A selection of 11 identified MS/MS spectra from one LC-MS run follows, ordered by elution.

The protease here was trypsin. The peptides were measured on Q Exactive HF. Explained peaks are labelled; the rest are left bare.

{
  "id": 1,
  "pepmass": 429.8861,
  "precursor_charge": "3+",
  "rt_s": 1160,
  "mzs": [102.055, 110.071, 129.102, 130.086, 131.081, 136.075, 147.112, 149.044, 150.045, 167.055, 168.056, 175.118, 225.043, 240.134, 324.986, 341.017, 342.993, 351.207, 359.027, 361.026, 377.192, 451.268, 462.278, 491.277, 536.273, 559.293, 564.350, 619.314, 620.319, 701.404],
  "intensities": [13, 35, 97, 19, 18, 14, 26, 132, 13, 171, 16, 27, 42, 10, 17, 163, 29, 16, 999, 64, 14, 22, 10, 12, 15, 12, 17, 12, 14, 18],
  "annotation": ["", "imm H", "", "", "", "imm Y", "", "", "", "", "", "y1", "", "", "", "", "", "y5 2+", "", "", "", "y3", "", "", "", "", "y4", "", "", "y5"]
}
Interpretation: NDNDKHIYLR
Conf.: probable, 90%
Modifications: none; Backbone bonds with an ion: 4 of 9

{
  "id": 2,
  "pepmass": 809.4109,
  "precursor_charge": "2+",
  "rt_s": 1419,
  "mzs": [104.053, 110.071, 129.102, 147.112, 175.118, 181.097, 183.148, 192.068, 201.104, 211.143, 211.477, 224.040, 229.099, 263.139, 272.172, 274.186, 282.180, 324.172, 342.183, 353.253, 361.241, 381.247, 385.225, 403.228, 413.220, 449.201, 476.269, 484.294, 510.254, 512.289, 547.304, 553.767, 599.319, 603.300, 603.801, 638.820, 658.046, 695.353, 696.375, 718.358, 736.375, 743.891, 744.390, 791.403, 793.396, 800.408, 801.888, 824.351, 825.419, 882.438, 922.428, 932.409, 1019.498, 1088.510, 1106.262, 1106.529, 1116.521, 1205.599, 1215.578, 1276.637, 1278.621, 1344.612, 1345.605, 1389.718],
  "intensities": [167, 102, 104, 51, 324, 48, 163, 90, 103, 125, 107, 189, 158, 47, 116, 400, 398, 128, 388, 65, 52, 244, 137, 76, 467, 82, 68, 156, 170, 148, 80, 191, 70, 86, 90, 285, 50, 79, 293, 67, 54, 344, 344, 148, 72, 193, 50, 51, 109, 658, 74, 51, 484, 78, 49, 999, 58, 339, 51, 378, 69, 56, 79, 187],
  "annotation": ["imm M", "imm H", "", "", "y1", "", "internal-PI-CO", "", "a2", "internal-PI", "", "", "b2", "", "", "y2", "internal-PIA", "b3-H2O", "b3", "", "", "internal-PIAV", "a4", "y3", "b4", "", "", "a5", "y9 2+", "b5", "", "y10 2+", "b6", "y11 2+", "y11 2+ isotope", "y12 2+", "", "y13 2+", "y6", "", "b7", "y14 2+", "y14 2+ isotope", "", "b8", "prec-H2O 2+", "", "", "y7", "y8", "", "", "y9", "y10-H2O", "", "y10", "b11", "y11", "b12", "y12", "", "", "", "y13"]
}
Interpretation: MPIAVSHGEGHVEVR
Conf.: confident, 99%
Modifications: none; Backbone bonds with an ion: 13 of 14

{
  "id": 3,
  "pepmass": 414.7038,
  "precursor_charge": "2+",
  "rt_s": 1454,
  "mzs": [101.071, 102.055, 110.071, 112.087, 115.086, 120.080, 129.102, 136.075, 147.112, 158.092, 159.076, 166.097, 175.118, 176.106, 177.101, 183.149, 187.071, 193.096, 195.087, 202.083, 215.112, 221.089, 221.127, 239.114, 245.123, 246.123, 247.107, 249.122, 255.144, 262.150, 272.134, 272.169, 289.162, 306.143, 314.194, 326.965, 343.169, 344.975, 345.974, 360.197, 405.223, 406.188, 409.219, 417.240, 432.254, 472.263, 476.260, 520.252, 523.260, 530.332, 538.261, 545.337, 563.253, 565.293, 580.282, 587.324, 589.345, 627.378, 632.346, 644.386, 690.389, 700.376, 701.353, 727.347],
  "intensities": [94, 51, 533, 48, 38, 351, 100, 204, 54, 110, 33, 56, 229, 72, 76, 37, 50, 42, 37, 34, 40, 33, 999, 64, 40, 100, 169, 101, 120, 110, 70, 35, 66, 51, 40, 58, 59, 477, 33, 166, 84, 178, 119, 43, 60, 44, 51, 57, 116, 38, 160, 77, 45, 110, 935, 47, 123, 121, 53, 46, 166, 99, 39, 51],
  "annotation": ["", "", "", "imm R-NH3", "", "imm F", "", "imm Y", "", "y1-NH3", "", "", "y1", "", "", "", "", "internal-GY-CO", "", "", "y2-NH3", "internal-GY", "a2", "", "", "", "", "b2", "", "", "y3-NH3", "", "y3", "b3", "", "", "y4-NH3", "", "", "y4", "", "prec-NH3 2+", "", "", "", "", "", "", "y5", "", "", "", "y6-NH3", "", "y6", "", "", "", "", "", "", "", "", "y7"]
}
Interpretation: TFGYAGGR
Conf.: confident, 99%
Modifications: none; Backbone bonds with an ion: 6 of 7

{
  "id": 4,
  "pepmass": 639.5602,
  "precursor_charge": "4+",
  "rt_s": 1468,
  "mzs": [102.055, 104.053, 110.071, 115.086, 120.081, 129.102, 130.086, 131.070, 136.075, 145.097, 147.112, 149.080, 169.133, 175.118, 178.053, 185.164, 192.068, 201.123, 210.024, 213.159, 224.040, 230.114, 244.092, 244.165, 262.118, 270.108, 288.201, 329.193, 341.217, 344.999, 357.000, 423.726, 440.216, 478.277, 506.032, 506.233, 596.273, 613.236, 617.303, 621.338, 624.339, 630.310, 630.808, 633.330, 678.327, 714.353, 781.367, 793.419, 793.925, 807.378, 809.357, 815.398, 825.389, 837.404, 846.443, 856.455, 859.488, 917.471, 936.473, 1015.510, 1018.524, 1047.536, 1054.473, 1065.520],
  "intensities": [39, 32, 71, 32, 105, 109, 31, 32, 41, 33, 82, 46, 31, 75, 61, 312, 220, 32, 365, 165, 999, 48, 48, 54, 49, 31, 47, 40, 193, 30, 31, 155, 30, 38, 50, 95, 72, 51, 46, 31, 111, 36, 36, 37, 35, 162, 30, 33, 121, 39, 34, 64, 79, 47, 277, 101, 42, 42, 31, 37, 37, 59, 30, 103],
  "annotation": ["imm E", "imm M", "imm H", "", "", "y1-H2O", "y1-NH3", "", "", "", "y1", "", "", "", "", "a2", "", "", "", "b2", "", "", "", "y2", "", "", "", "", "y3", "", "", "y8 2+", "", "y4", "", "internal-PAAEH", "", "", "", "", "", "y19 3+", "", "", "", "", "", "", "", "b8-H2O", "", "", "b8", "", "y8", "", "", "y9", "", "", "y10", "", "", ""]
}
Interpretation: VLMADHGTPVNESGETAPAAEHPPK
Conf.: probable, 90%
Modifications: none; Backbone bonds with an ion: 10 of 24

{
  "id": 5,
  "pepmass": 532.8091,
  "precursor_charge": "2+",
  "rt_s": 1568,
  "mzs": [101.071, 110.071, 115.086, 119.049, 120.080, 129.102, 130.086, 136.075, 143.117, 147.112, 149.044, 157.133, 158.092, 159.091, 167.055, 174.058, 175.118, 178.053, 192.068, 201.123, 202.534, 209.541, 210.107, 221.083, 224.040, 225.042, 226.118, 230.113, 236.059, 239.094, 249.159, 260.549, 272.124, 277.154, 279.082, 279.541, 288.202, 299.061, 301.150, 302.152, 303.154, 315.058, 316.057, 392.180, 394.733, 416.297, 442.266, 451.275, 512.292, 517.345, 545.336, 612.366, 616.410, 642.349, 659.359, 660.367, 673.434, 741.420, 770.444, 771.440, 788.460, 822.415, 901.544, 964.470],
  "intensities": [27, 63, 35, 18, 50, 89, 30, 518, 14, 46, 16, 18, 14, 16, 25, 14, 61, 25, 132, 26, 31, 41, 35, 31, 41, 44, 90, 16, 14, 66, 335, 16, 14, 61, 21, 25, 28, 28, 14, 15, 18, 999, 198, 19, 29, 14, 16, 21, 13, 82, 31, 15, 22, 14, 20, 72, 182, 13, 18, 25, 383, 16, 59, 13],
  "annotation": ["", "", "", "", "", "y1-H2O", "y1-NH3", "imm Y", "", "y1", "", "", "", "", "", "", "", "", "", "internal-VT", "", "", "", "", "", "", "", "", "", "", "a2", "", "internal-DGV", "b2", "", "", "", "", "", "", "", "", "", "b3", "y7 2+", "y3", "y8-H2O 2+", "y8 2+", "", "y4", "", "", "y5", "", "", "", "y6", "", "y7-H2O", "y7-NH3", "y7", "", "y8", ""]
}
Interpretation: YLDGVTIRK
Conf.: confident, 99%
Modifications: none; Backbone bonds with an ion: 7 of 8

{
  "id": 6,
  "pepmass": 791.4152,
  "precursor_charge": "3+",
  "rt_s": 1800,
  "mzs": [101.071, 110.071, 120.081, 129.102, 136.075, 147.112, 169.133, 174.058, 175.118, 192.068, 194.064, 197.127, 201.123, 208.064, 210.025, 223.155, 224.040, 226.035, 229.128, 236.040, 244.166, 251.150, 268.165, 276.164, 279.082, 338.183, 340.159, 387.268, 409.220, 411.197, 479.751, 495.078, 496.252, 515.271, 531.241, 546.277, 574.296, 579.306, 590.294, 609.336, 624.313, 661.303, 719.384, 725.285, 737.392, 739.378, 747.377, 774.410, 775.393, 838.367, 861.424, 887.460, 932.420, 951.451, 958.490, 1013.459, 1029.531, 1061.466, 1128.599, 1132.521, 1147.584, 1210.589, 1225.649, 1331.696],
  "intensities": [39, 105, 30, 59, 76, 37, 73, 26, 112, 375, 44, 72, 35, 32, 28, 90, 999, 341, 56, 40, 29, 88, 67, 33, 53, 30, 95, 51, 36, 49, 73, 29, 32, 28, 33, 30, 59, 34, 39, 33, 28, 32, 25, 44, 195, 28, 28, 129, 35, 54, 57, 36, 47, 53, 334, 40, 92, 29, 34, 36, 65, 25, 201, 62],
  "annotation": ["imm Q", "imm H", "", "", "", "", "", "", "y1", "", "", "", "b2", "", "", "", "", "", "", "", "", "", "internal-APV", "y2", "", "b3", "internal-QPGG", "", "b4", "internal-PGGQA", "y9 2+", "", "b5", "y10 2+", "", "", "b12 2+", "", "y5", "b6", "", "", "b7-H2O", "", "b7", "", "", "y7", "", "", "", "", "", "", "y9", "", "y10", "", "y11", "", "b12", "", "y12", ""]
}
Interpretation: ISHASLQPGGQAPVAPSAINAETR
Conf.: confident, 99%
Modifications: none; Backbone bonds with an ion: 14 of 23

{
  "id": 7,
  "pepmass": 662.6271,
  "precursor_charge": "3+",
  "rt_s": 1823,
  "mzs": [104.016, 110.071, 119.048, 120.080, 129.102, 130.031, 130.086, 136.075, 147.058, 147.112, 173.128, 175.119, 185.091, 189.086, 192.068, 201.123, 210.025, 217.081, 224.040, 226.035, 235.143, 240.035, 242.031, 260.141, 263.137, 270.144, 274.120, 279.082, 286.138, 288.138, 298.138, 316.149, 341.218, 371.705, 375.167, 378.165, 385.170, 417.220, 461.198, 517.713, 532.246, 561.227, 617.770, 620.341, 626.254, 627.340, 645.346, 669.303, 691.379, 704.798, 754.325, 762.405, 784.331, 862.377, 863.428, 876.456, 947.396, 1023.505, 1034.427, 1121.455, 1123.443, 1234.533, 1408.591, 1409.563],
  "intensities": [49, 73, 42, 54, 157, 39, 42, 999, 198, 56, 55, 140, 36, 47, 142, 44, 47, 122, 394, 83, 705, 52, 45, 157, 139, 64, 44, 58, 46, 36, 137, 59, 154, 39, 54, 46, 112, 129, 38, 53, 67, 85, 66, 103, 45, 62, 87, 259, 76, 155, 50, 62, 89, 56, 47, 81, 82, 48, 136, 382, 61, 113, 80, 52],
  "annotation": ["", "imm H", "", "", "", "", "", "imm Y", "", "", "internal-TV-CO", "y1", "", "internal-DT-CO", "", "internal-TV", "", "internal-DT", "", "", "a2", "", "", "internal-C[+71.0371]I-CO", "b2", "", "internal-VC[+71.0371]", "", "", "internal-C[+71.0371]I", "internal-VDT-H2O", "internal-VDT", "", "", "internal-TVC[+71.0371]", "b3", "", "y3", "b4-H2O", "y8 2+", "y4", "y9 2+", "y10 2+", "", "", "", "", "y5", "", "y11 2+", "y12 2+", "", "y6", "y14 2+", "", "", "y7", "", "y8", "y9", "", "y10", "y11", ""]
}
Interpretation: YVDTVC[+71.0371]ISSYDHDNQR
Conf.: probable, 90%

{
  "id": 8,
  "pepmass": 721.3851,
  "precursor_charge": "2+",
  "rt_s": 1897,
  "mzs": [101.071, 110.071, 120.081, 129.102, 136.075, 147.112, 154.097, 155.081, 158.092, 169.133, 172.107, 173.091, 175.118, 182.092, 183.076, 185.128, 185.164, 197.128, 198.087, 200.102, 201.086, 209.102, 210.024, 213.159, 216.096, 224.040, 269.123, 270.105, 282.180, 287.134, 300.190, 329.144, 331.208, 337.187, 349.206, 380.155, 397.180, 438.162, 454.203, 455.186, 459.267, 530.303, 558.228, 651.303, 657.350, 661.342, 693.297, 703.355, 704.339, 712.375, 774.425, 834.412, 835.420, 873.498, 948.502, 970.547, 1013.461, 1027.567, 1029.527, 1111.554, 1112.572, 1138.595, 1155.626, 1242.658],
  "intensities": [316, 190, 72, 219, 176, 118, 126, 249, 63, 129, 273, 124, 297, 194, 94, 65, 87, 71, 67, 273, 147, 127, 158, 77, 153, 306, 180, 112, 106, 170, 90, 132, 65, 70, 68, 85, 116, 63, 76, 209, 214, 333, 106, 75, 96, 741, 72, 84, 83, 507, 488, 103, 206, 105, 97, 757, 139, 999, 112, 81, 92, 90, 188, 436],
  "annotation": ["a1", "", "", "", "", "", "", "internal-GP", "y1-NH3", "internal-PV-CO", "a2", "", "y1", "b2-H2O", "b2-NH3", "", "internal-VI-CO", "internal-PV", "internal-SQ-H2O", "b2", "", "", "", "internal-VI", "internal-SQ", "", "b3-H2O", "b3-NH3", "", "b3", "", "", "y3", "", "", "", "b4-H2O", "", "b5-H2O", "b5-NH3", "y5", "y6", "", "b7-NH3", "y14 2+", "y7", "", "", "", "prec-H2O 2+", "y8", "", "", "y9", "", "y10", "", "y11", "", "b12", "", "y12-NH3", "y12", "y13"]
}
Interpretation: QASQGPVIMAGAGVR
Conf.: confident, 99%
Modifications: none; Backbone bonds with an ion: 12 of 14

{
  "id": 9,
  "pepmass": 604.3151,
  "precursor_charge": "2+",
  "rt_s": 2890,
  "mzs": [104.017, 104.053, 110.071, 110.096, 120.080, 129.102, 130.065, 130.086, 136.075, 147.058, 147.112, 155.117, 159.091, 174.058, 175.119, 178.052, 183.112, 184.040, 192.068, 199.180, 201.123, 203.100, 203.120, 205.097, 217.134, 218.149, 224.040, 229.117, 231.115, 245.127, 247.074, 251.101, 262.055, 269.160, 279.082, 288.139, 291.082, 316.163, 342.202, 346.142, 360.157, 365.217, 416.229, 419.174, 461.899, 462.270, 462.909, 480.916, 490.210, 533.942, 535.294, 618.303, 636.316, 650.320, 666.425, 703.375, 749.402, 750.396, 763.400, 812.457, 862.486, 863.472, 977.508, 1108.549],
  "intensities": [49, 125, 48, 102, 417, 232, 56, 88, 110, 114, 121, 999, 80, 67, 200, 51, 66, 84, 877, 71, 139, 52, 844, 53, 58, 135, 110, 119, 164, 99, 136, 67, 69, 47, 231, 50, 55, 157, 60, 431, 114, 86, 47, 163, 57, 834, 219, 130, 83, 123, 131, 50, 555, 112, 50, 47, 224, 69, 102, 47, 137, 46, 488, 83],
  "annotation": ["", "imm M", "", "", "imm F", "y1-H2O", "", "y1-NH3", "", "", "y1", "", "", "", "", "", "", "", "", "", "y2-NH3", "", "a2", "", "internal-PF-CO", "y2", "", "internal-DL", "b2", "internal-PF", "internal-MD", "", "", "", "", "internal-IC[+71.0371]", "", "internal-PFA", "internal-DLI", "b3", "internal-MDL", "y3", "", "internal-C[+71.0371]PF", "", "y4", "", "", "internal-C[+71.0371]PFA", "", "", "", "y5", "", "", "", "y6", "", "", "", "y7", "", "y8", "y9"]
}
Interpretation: VMDLIC[+71.0371]PFAK
Conf.: probable, 90%

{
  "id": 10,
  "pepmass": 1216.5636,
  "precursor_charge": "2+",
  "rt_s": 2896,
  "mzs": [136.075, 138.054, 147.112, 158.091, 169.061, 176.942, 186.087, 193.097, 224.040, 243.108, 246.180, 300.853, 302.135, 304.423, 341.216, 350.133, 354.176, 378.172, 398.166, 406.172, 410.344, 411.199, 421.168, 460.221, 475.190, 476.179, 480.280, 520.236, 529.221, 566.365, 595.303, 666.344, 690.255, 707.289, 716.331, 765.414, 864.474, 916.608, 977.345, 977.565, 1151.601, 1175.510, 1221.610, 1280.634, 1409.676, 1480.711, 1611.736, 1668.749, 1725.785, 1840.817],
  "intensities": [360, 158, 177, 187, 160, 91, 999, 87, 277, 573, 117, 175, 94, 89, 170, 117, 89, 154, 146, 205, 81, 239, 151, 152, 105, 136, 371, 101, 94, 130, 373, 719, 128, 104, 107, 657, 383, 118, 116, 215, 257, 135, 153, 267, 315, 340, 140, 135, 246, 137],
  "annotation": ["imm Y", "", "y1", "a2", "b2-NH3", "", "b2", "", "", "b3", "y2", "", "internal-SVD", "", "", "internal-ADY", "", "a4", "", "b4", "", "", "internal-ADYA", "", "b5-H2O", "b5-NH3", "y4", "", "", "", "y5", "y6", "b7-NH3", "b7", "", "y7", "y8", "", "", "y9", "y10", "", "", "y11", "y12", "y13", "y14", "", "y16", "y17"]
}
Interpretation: NAGYSVDGGMAEEC[+71.0371]IVVADYAVK
Conf.: probable, 90%

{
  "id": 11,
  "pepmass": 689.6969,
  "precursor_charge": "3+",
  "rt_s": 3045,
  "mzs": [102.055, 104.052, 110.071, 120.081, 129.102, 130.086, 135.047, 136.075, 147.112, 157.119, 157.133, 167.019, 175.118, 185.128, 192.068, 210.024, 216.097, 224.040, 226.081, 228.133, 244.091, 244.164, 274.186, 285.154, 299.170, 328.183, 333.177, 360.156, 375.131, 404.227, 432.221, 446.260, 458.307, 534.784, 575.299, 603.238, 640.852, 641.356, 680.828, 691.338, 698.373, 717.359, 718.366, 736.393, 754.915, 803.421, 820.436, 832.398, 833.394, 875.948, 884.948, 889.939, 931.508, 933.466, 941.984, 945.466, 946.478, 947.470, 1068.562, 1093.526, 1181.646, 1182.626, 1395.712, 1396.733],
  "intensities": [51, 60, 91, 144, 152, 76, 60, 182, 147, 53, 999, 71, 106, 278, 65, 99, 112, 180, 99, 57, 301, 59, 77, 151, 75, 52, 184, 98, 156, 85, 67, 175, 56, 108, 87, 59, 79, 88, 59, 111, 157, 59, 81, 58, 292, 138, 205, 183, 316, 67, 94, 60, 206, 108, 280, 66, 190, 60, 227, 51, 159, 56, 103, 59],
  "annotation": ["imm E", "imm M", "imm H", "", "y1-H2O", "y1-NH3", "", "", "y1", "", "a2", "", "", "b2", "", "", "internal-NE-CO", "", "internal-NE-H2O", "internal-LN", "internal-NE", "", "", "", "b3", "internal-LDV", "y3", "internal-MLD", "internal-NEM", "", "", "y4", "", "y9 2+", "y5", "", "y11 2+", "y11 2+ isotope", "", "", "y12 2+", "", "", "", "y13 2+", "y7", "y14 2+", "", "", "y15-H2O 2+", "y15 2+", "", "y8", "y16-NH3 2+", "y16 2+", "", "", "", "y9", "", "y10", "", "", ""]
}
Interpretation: ALNEMLDVLHKDIELGEK
Conf.: confident, 99%
Modifications: none; Backbone bonds with an ion: 14 of 17